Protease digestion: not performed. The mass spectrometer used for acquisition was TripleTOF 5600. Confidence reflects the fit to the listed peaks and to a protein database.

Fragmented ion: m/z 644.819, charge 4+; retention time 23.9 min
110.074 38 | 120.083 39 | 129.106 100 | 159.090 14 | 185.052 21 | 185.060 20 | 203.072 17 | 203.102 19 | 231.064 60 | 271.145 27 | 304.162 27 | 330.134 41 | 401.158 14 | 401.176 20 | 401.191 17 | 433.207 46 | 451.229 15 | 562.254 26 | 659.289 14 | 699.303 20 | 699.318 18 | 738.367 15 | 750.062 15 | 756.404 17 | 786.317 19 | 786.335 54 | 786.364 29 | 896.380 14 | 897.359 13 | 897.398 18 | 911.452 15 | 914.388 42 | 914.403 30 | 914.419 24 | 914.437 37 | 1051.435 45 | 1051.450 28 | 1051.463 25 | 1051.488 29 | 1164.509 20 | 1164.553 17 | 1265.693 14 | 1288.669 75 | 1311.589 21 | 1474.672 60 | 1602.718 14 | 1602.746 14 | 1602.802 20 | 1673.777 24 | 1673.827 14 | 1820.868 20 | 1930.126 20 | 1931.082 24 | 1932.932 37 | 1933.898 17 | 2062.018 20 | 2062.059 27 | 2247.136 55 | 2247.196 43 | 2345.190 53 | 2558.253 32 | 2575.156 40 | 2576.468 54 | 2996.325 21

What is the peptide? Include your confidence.
DDVALKNFAKYFLHQSHEERE
Est. probability: 99%

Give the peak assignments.
1474.672 [y11] | 231.064 [b2] | 2247.136 [y18] | 786.335 [y6] | 433.207 [y3] | 330.134 [b3] | 120.083 [immonium F] | 110.074 [immonium H] | 914.403 [y7] | 1051.450 [y8] | 304.162 [y2] | 562.254 [y4] | 1311.589 [y10] | 699.303 [y5] | 1820.868 [y14] | 1164.553 [y9] | 203.072 [a2] | 756.404 [b7] | 738.367 [b7-H2O] | 1265.693 [b11] | 1673.827 [y13] | 1602.746 [y12] | 401.158 [b4] | 896.380 [y7-H2O] | 897.359 [y7-NH3]